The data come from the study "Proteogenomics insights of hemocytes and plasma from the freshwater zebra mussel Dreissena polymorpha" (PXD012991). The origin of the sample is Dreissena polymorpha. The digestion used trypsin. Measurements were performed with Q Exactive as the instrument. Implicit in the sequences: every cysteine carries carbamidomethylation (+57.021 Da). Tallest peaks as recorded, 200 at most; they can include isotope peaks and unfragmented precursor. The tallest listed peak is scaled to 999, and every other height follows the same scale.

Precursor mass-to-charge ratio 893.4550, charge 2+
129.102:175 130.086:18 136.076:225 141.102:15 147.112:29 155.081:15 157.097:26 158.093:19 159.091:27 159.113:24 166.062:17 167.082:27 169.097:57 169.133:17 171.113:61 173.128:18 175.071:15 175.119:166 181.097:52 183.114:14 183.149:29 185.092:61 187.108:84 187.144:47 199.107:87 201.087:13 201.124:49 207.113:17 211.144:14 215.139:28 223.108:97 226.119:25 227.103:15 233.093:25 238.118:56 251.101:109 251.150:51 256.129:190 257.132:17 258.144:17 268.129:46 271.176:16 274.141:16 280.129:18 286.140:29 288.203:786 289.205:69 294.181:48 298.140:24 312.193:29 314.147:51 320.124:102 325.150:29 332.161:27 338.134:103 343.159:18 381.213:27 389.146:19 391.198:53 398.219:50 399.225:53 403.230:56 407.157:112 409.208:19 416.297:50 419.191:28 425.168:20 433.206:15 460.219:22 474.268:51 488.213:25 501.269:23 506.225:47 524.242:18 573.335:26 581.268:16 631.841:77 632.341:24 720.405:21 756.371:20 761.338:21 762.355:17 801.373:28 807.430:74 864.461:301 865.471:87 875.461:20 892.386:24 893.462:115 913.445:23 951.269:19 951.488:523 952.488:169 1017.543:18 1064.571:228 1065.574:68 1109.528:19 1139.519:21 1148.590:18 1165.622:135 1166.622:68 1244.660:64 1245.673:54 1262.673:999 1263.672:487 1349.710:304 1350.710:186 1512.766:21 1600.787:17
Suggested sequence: VSSYSPTLSGSFVADLR (99%)
Chemical formula: C79H124N20O27; Calculated mass: 1784.8945 Da; Precursor mass error: +0.5 ppm; Matched intensity: 85%; Protein match: Amine oxidase domain-containing protein (DPMN_036976, A0A9D4MCL2); Residues: 284-300; Measured neutral mass: 1784.895 Da; Order taken from the database: V1-S2
Peak identities:
136.076 → imm(Y)
157.097 → SP-28 internal
158.093 → y1-17
159.113 → a2
167.082 → SP-18 internal
169.097 → b2-18
171.113 → VA internal
173.128 → LS-28 internal
175.071 → SS internal
175.119 → y1
181.097 → PT-18 internal
183.114 → LS-18 internal
185.092 → SP internal
187.108 → b2
187.144 → TL-28 internal
199.107 → PT internal
201.124 → LS internal
215.139 → TL internal
223.108 → SY-28 internal
233.093 → SY-18 internal
251.101 → SY internal
256.129 → b3-18
257.132 → b3-18 iso1
258.144 → LSG internal
268.129 → SPT-18 internal
271.176 → y2-17
274.141 → b3
286.140 → SPT internal
288.203 → y2
289.205 → y2 iso1
294.181 → PTL-18 internal
312.193 → PTL internal
320.124 → SSY-18 internal
338.134 → SSY internal
391.198 → GSFV internal
399.225 → SPTL internal
403.230 → y3
419.191 → b4-18
425.168 → SSYS internal
433.206 → FVAD internal
474.268 → y4
506.225 → b5-18
524.242 → b5
573.335 → y5
631.841 → y12^2
632.341 → y12^2 iso1
720.405 → y6
807.430 → y7
864.461 → y8
865.471 → y8 iso1
893.462 → parent^2
951.488 → y9
952.488 → y9 iso1
1064.571 → y10
1065.574 → y10 iso1
1148.590 → y11-17
1165.622 → y11
1166.622 → y11 iso1
1244.660 → y12-18
1245.673 → y12-18 iso1
1262.673 → y12
1263.672 → y12 iso1
1349.710 → y13
1350.710 → y13 iso1
1512.766 → y14